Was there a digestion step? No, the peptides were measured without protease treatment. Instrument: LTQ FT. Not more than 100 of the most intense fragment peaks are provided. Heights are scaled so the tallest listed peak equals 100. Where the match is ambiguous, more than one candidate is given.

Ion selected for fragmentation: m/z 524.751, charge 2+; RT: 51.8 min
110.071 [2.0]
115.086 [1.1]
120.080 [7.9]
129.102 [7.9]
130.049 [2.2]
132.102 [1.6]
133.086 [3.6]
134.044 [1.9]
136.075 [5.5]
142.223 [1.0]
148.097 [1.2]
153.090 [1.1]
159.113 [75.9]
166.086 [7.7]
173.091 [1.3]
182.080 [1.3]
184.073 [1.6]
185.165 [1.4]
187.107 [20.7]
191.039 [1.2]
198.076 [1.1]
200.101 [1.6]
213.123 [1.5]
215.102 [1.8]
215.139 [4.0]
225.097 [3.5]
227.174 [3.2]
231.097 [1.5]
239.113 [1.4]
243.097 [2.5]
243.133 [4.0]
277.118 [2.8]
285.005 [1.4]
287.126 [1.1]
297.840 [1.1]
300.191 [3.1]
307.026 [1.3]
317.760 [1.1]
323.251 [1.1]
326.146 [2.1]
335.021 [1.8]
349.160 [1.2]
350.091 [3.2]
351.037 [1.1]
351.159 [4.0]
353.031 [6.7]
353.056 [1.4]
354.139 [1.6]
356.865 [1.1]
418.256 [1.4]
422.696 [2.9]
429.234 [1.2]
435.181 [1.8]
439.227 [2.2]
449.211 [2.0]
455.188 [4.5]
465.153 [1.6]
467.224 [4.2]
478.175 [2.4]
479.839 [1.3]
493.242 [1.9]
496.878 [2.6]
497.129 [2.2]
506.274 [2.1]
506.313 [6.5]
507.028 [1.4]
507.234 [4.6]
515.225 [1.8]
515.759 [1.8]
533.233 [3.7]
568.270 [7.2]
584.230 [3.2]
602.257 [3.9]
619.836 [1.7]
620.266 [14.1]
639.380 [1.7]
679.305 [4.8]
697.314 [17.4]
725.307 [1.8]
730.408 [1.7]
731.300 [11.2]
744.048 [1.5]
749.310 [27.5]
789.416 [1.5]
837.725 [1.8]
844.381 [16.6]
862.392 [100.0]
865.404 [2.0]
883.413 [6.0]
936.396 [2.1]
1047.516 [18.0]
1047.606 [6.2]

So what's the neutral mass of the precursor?
First m/z − 1.00728, then × 2: 1047.487 Da.

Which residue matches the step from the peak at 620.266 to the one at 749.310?
The difference is 129.044, which corresponds to glutamate (E), residue mass 129.043.

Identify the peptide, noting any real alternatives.
SVIESHTEF
How sure: 99%
Competing matches: nothing close

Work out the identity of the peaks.
110.071: imm. H, 120.080: imm. F, 159.113: a2, 166.086: y1, 187.107: b2, 215.139: int. IE-CO, 225.097: int. SH, 231.097: int. TE, 239.113: int. HT, 243.133: int. IE, 277.118: y2-H2O, 300.191: b3, 326.146: int. SHT, 354.139: int. ESH, 422.696: y7-H2O^2, 429.234: b4, 455.188: int. ESHT, 467.224: int. IESH, 515.225: y4-H2O, 533.233: y4, 602.257: y5-H2O, 620.266: y5, 731.300: y6-H2O, 749.310: y6, 844.381: y7-H2O, 862.392: y7, 865.404: b8-H2O, 883.413: b8